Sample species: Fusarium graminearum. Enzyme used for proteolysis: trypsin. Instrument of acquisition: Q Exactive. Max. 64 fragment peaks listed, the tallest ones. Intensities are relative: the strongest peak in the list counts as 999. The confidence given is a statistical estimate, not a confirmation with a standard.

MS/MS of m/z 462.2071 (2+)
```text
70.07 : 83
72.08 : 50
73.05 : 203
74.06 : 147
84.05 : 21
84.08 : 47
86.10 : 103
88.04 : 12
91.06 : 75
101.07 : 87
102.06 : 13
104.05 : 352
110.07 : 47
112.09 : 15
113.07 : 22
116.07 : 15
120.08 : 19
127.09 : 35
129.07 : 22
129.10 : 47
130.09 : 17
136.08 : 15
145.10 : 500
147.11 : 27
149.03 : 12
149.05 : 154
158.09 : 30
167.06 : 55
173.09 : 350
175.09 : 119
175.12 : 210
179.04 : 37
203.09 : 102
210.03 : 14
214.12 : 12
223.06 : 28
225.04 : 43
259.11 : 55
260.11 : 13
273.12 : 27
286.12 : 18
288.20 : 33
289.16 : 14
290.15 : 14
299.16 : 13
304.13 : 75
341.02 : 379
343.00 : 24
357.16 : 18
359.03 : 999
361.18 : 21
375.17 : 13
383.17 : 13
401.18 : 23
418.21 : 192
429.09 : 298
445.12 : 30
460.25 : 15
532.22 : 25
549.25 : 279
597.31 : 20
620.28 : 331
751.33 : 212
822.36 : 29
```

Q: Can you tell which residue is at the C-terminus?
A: The residue is arginine (R).

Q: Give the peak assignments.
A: 175.12 = y(1) | 290.15 = y(2) | 361.18 = y(3) | 418.21 = y(4) | 549.25 = y(5) | 620.28 = y(6) | 751.33 = y(7) | 822.36 = y(8) | 173.09 = b(2) | 304.13 = b(3) | 375.17 = b(4) | 158.09 = y(1)-NH3 | 273.12 = y(2)-NH3 | 401.18 = y(4)-NH3 | 532.22 = y(5)-NH3 | 286.12 = b(3)-H2O | 357.16 = b(4)-H2O | 74.06 = a(1) | 145.10 = a(2) | 101.07 = internal GA-CO | 129.07 = internal GA | 175.09 = internal AM-CO | 203.09 = internal AM | 260.11 = internal AMG | 88.04 = imm D | 104.05 = imm M | 112.09 = imm R-NH3

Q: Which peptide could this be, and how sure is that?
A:
1. TAMAMGADR - secure

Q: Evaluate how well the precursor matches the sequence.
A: The calculated m/z is 462.2073, so the error is -0.5 ppm.

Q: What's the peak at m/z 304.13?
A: The ion b(3) accounts for m/z 304.13: the first 3 residues (TAM), charge 1+.